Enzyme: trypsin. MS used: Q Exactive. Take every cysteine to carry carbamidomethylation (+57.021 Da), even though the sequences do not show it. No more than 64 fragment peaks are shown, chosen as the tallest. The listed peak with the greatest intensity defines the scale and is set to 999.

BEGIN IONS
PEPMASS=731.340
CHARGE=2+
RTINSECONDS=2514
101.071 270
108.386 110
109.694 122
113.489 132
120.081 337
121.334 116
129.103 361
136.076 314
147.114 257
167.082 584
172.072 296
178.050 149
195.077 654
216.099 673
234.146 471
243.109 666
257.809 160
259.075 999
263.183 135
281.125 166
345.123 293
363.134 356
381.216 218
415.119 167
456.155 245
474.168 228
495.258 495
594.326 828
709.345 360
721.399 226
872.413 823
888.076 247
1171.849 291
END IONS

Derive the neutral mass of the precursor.
1460.665 Da, calculated as (m/z − 1.00728) × 2.

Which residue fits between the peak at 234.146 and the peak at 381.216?
Subtraction gives 147.070, which matches the residue mass of phenylalanine (F) (147.068).

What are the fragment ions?
101.071 = a1, 120.081 = imm(F), 129.103 = y1-H2O, 136.076 = imm(Y), 147.114 = y1, 216.099 = int SQ, 234.146 = y2, 259.075 = b2-NH3, 345.123 = b3-H2O, 363.134 = b3, 381.216 = y3, 474.168 = b4-NH3, 495.258 = y5, 594.326 = y6, 709.345 = y7, 872.413 = y8

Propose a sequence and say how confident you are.
QM[Oxidation]SQVYDVGGFSK [high, 99%]

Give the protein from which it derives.
Ig-like domain-containing protein (HMPREF9195_01375, A0AA87TGB8, Treponema medium), residues 84 to 96.

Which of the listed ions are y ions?
y1, y2, y3, y5, y6, y7 and y8.

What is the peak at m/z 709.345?
The signal at m/z 709.345 corresponds to y7, namely the last 7 residues (DVGGFSK), charge 1+.

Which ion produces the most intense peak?
The signal at m/z 259.075 corresponds to b2-NH3, namely the first 2 residues (QM), charge 1+ after loss of ammonia.